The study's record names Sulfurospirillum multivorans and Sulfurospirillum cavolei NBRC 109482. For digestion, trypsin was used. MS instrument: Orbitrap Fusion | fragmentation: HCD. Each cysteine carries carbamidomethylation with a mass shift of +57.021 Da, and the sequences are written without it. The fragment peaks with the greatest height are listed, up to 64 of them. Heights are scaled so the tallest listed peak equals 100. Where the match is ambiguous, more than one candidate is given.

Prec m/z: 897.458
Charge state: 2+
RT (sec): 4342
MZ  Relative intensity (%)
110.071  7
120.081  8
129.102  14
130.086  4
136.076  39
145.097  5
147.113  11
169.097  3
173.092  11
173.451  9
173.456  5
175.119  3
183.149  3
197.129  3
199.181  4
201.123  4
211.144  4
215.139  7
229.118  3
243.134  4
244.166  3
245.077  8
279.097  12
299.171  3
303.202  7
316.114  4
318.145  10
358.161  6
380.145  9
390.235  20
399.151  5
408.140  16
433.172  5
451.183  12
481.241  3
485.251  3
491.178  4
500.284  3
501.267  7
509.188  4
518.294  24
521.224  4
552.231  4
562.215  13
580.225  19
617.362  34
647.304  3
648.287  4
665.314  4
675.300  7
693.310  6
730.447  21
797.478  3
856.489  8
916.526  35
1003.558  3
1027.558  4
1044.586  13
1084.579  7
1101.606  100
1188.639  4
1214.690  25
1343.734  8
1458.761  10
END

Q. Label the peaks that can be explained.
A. 147.113 -> y1 | 303.202 -> y3 | 390.235 -> y4 | 518.294 -> y5 | 617.362 -> y6 | 730.447 -> y7 | 916.526 -> y8 | 1044.586 -> y9 | 1101.606 -> y10 | 1214.690 -> y11 | 1343.734 -> y12 | 1458.761 -> y13 | 173.092 -> b2 | 451.183 -> b4 | 580.225 -> b5 | 693.310 -> b6 | 129.102 -> y1-H2O | 130.086 -> y1-NH3 | 500.284 -> y5-H2O | 501.267 -> y5-NH3 | 1027.558 -> y9-NH3 | 1084.579 -> y10-NH3 | 318.145 -> b3-H2O | 433.172 -> b4-H2O | 562.215 -> b5-H2O | 675.300 -> b6-H2O | 145.097 -> a2 | 552.231 -> a5 | 665.314 -> a6 | 215.139 -> internal EI-CO | 243.134 -> internal EI | 245.077 -> internal DE | 279.097 -> internal YD | 299.171 -> internal IGQ | 358.161 -> internal DEI | 380.145 -> internal TYD | 408.140 -> internal YDE | 485.251 -> internal IGQW | 509.188 -> internal TYDE | 521.224 -> internal YDEI | 136.076 -> imm(Y)

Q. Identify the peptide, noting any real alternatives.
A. ATYDEIGQWIVQSGVK
Posterior probability: 0.99

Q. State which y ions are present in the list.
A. y1, y3, y4, y5, y6, y7, y8, y9, y10, y11, y12 and y13.

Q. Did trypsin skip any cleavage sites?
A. Zero.